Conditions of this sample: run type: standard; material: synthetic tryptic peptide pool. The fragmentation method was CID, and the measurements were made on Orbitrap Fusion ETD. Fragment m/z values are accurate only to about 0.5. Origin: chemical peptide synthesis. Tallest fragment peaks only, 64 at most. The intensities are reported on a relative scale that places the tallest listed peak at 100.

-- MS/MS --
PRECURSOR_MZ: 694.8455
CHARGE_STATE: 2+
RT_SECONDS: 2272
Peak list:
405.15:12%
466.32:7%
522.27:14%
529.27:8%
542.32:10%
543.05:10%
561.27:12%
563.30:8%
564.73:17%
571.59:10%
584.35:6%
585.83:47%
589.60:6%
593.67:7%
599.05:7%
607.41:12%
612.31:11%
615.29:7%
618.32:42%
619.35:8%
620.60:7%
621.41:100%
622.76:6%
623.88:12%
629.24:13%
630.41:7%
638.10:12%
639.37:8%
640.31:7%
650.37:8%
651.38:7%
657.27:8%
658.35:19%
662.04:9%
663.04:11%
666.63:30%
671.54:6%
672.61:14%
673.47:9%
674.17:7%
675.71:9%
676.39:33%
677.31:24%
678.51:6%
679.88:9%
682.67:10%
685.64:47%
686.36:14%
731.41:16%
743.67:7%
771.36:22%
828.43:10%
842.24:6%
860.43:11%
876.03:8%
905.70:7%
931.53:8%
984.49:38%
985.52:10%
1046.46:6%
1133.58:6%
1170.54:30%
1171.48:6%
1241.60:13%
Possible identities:
  AALSDAELGRWAE, confident, 99%
Chemical formula: C60H93N17O21
Mass error: +2.3 ppm
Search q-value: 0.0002
Neutral mass: 1387.676 Da
Annotated peaks: 405.15 = y3, 561.27 = y4, 618.32 = y5, 731.41 = y6, 860.43 = y7, 931.53 = y8, 466.32 = y8²⁺, 1046.46 = y9, 1133.58 = y10, 623.88 = y11²⁺, 529.27 = b6, 658.35 = b7, 771.36 = b8, 828.43 = b9, 984.49 = b10, 1170.54 = b11, 585.83 = b11²⁺, 1241.60 = b12, 621.41 = b12²⁺, 685.64 = prec-H2O²⁺, 619.35 = y5 M+1, 985.52 = b10 M+1, 1171.48 = b11 M+1